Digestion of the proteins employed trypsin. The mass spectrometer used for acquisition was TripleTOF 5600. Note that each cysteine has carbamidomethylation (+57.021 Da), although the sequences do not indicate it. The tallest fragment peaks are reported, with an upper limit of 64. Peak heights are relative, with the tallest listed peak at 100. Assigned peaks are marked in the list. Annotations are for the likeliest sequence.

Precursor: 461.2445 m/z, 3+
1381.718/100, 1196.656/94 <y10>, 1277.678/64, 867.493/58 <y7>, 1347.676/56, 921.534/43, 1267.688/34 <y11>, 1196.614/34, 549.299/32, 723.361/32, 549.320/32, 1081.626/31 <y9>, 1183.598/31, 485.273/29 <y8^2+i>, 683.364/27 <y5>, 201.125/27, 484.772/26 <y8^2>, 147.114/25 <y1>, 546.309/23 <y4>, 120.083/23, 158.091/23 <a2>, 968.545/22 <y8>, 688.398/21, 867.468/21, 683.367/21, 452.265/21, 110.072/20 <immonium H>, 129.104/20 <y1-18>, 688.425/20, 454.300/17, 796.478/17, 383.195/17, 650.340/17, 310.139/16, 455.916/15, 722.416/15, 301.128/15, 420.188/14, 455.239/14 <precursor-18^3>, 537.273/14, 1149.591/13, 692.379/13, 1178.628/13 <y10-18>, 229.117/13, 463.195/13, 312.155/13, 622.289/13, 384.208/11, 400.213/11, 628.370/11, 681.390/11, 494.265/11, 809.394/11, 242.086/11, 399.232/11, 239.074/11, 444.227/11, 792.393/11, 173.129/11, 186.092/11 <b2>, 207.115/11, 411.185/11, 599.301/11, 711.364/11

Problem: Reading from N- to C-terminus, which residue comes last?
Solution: Lysine, written K.

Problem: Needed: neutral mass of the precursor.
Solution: Evaluating 3 × (m/z − 1.00728) gives 1380.712 Da.

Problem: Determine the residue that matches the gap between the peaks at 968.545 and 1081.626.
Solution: A difference of 113.081 is observed; it matches leucine or isoleucine (L/I), residue mass 113.084.

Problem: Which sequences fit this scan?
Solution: {"NADLTAIHNWVK": "almost certain"}

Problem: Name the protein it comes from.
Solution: Endoplasmic reticulum resident protein 44 (ERP44, A0A922LE10), residues 222 to 233; number of other genes with the same peptide: 1.

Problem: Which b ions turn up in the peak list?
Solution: b2.